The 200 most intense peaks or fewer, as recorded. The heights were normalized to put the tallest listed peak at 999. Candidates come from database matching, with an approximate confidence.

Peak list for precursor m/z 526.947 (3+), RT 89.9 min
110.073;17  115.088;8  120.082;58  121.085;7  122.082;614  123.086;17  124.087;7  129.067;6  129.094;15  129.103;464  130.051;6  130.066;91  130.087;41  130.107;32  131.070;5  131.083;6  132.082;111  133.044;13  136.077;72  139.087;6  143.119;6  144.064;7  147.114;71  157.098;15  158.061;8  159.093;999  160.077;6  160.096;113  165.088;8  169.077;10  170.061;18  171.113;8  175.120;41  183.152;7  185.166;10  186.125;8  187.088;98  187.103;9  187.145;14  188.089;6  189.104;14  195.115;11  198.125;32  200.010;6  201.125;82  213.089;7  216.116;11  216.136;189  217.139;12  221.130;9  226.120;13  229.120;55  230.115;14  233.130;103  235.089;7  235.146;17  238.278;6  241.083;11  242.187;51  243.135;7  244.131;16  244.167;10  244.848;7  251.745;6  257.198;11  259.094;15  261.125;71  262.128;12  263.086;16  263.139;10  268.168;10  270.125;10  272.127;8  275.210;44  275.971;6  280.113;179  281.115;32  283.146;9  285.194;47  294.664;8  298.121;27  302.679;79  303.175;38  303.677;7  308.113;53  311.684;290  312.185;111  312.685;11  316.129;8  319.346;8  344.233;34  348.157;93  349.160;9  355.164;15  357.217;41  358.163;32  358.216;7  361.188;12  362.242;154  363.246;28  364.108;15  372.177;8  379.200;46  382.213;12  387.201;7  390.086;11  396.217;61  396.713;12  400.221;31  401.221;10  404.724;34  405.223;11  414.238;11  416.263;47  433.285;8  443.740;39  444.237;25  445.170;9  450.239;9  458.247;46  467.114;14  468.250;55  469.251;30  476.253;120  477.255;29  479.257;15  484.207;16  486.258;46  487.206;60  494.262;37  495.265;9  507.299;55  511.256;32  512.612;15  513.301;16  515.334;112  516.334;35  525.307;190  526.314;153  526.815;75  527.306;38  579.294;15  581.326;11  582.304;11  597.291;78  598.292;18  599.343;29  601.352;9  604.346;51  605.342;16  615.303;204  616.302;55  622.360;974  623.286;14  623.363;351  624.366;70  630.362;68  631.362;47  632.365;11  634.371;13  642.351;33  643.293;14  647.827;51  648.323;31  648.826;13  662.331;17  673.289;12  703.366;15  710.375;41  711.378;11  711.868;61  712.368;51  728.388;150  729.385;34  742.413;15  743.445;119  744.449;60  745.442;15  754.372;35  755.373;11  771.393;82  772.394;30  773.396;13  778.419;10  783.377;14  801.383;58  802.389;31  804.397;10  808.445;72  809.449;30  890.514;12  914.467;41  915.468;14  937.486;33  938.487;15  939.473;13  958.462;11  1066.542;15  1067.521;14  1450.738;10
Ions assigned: 129.103: a1; 130.087: y1-NH3; 136.077: imm Y; 147.114: y1; 157.098: b1; 159.093: imm W; 160.096: imm W M+1; 198.125: int SK-H2O; 201.125: int DL-CO; 216.136: int SK; 217.139: int SK M+1; 229.120: int DL; 233.130: int PY-CO; 241.083: int EE-H2O; 243.135: int LE; 244.131: int KD; 257.198: a2; 259.094: int EE; 261.125: int PY; 262.128: int PY M+1; 268.168: b2-NH3; 275.210: y2; 285.194: b2; 298.121: int EW-H2O; 302.679: y5-H2O²⁺; 311.684: y5²⁺; 312.185: y5²⁺ M+1; 312.685: y5²⁺ M+2; 316.129: int EW; 344.233: y3-H2O; 348.157: int PYS; 349.160: int PYS M+1; 357.217: int KDL; 358.163: int DLE; 361.188: int YSK-H2O; 362.242: y3; 363.246: y3 M+1; 372.177: int LEE; 379.200: int YSK; 382.213: b3-H2O; 400.221: b3; 401.221: b3 M+1; 404.724: y6²⁺; 405.223: y6²⁺ M+1; 476.253: int PYSK; 477.255: int PYSK M+1; 486.258: int KDLE; 487.206: int DLEE; 507.299: y4-H2O; 525.307: y4; 604.346: y5-H2O; 622.360: y5; 623.363: y5 M+1; 624.366: y5 M+2; 642.351: b5; 647.827: y10²⁺; 648.323: y10²⁺ M+1; 648.826: y10²⁺ M+2; 711.868: y11²⁺; 712.368: y11²⁺ M+1; 754.372: b6-NH3; 755.373: b6-NH3 M+1; 771.393: b6; 772.394: b6 M+1; 773.396: b6 M+2; 808.445: y6; 809.449: y6 M+1; 937.486: y7; 938.487: y7 M+1
Suggested sequence: [Carbamyl]-LKDLEEWPYSKK (0.85); else another sequence or form (0.15)
Modified residues: carbamylation on the N-terminus | Calculated monoisotopic mass: 1577.8090 Da | Matched intensity: 59% | Backbone bonds with an ion: 10 of 11 | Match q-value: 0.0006 | Order taken from the database: L4-E5

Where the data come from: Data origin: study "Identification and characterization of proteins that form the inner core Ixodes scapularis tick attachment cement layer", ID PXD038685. Organisms in this study: Ixodes scapularis and Oryctolagus cuniculus. The protein sample was treated with trypsin for digestion. MS used: Q Exactive HF.